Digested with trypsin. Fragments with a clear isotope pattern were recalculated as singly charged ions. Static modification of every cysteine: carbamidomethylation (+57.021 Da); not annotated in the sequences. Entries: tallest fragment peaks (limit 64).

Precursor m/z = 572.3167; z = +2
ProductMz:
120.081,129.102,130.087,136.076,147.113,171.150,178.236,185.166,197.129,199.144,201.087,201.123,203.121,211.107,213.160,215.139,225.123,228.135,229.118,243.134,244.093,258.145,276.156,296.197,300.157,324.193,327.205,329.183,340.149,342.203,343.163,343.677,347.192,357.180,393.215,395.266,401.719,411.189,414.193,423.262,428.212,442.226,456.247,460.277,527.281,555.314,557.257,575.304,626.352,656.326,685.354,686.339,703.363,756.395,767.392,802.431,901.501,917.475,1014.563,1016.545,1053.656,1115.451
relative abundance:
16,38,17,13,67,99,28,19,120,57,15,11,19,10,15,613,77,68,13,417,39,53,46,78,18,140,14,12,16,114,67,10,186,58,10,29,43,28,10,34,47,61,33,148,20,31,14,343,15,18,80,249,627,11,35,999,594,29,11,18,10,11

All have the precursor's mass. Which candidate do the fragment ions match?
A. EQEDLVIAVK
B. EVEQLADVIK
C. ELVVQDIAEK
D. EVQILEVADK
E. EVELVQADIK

Candidate C. For the b and y ions, the match counts are 1 for A, 2 for B, 11 for C, 3 for D and 2 for E.

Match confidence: 99%
Assignments: 129.102: y1-H2O | 130.087: y1-NH3 | 147.113: y1 | 171.150: int VV-CO | 185.166: int LV-CO | 199.144: int VV | 201.087: int AE | 201.123: int DI-CO | 213.160: int LV | 215.139: a2 | 225.123: b2-H2O | 228.135: int VQ | 229.118: int DI | 243.134: b2 | 244.093: int QD | 258.145: y2-H2O | 276.156: y2 | 300.157: int DIA | 324.193: b3-H2O | 327.205: int VVQ | 329.183: y3-H2O | 342.203: b3 | 343.163: int VQD | 347.192: y3 | 357.180: int QDI | 401.719: y7++ | 423.262: b4-H2O | 428.212: int QDIA | 456.247: int VQDI | 460.277: y4 | 575.304: y5 | 685.354: y6-H2O | 686.339: y6-NH3 | 703.363: y6 | 802.431: y7 | 901.501: y8